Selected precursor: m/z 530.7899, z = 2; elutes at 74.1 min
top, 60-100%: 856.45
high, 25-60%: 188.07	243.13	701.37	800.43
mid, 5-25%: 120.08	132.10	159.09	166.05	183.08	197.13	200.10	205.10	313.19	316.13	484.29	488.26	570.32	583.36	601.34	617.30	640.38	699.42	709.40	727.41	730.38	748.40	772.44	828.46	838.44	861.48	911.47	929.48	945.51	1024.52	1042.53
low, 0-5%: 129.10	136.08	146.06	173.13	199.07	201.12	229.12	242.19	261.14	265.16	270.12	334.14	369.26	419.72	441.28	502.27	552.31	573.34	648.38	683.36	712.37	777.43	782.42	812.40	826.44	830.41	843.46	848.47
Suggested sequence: AQIKEMVEL, probability 0.99
Elemental formula: C46H81N11O15S
Error: +1.7 ppm
Intensity explained: 39%
Protein's organism: Homo sapiens
Measured neutral mass: 1059.565 Da
Stretches of unproven order: A1-Q2
Fragment annotation: 132.10 [y1] | 183.08 [b2-NH3] | 200.10 [b2] | 243.13 [y2-H2O] | 261.14 [y2] | 313.19 [b3] | 441.28 [b4] | 488.26 [int(KEMV)] | 502.27 [int(IKEM)] | 552.31 [b5-H2O] | 570.32 [b5] | 683.36 [b6-H2O] | 701.37 [b6] | 730.38 [y6-H2O] | 748.40 [y6] | 772.44 [a7] | 782.42 [b7-H2O] | 800.43 [b7] | 843.46 [y7-H2O] | 861.48 [y7] | 911.47 [b8-H2O] | 929.48 [b8]
Further peaks fit a co-eluting peptide: RVIDVGSEW (2+), giving 205.10 [y1] | 334.14 [y2] | 369.26 [b3] | 484.29 [b4] | 583.36 [b5] | 640.38 [b6] | 727.41 [b7] | 856.45 [b8]

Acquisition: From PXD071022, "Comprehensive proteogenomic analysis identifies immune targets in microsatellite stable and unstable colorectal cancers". The sample comes from Homo sapiens. Experimental condition: material: primary tumor tissue (colon); clinical group: gastrointestinal stromal tumor; extract: HLA class I peptides (W6/32 immunoprecipitation). The peptides under study were measured in the absence of a protease digestion step. MS/MS acquired on Orbitrap Ascend.